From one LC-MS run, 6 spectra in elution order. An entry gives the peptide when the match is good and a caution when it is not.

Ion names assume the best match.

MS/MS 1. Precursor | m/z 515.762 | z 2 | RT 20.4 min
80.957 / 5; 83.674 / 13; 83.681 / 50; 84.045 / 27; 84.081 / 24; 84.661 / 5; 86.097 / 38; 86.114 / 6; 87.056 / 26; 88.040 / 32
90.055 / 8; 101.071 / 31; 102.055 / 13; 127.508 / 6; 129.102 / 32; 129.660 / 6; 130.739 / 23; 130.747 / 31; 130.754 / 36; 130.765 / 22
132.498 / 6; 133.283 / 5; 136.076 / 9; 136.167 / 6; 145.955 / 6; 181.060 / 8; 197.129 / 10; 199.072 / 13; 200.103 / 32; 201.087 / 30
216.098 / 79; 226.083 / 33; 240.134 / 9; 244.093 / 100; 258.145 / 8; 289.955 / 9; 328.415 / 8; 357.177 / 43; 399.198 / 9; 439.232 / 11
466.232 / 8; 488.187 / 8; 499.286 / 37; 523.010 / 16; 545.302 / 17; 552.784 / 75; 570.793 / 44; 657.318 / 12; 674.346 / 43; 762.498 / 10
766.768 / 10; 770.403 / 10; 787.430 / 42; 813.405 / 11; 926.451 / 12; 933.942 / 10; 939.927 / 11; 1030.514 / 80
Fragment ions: 84.045 = E-18 immonium, 84.081 = K-17 immonium, 86.097 = L/I immonium, 87.056 = a1, 90.055 = y1, 101.071 = Q immonium, 102.055 = E immonium, 200.103 = y2-18, 201.087 = y2-17, 216.098 = a2, 226.083 = b2-18, 244.093 = b2, 357.177 = b3, 399.198 = y4-18, 499.286 = int IEKQ, 545.302 = y5, 657.318 = y6-17, 674.346 = y6, 770.403 = y7-17, 787.430 = y7, 813.405 = b7, 1030.514 = p
Putative peptide: NEIEKQAQA [90%]
Monoisotopic mass: 1029.5091 Da

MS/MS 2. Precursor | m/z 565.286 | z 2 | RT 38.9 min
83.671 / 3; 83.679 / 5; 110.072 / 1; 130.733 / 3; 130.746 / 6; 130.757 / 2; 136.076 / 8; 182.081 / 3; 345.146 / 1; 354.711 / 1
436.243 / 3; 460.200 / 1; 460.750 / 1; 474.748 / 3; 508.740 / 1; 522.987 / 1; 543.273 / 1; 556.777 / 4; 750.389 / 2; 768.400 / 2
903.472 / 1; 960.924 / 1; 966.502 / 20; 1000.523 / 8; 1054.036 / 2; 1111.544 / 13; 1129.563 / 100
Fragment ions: 136.076 = Y immonium, 182.081 = y1, 345.146 = y2, 436.243 = y6^2+, 474.748 = b7^2+, 556.777 = p-17^2+, 768.400 = b6-17, 1000.523 = y7, 1129.563 = p
Putative peptide: EERRITYY [90%]
Monoisotopic mass: 1128.5564 Da

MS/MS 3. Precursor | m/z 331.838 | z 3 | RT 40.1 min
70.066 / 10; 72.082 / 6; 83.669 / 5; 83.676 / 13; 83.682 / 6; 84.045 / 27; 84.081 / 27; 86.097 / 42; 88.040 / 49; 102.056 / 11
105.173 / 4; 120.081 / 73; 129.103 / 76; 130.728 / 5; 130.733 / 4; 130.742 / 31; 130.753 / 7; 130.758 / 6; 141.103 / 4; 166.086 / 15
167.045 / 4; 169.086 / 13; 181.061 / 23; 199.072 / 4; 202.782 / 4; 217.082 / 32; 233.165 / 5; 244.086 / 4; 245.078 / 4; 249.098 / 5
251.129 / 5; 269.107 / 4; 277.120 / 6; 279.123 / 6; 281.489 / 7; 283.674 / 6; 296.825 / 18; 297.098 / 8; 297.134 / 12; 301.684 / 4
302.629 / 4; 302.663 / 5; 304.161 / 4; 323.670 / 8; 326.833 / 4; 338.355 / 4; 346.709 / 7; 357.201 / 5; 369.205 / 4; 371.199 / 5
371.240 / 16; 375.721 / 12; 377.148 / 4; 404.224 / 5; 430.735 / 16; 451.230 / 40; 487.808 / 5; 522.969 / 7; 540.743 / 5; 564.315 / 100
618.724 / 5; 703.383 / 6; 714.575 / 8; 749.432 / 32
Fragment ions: 84.045 = E-18 immonium, 84.081 = K-17 immonium, 86.097 = L/I immonium, 88.040 = a1, 102.056 = E immonium, 120.081 = F immonium, 166.086 = y1, 217.082 = a2, 245.078 = b2, 277.120 = y2-18, 346.709 = y5^2+, 430.735 = y7-18^2+, 451.230 = y3, 564.315 = y4, 749.432 = y6
Putative peptide: DEGKIREF [95%]
Monoisotopic mass: 992.4927 Da

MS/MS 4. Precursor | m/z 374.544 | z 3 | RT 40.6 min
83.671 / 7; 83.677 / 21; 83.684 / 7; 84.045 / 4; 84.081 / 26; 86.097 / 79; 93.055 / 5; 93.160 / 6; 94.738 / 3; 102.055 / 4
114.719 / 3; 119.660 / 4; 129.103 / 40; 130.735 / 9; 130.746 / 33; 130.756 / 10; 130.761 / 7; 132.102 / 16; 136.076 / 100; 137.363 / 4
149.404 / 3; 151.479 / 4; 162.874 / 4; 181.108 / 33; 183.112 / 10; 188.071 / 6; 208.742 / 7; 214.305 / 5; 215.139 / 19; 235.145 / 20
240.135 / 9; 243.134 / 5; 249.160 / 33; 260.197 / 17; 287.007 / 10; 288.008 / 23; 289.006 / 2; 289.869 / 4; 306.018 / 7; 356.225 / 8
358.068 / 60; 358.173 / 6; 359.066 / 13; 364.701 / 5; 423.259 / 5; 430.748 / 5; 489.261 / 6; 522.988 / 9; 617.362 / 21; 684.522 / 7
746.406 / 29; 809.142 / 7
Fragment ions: none made
Putative peptide: no reliable match

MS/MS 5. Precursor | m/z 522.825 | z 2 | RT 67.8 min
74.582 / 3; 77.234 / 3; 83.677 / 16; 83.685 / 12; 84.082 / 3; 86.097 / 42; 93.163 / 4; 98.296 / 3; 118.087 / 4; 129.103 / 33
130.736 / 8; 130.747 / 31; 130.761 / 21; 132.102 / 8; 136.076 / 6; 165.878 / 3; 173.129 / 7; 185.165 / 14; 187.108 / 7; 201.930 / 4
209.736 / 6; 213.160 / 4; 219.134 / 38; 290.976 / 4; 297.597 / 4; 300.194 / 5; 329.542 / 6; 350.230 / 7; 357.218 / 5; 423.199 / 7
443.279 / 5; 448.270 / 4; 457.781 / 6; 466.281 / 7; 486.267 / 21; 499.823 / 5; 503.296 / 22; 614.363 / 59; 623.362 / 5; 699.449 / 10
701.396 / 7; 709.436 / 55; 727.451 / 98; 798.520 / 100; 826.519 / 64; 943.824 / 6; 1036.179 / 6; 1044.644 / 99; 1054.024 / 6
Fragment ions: none made
Putative peptide: no peptide assigned

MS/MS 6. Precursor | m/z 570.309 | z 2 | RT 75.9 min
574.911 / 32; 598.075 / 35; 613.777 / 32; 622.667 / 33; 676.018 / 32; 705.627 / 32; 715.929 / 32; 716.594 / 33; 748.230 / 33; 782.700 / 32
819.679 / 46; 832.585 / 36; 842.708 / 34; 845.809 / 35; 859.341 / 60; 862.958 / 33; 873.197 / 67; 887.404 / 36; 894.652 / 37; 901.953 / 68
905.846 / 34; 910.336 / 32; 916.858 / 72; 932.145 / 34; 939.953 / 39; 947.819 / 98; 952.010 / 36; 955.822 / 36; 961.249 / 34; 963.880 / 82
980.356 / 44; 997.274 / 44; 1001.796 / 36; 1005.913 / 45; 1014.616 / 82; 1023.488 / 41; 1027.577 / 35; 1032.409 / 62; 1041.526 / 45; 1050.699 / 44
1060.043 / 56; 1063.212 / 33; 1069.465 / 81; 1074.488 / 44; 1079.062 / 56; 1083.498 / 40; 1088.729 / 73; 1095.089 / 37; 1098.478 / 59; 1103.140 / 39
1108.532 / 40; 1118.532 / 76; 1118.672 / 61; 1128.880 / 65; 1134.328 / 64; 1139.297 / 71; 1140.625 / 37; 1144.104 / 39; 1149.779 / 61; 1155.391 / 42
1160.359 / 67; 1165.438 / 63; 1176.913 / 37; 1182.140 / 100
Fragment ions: none made
Putative peptide: no reliable match

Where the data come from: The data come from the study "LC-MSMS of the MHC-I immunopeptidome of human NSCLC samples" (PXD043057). Sample from Homo sapiens. Enzyme: none (no digestion step). Recorded on orbitrap.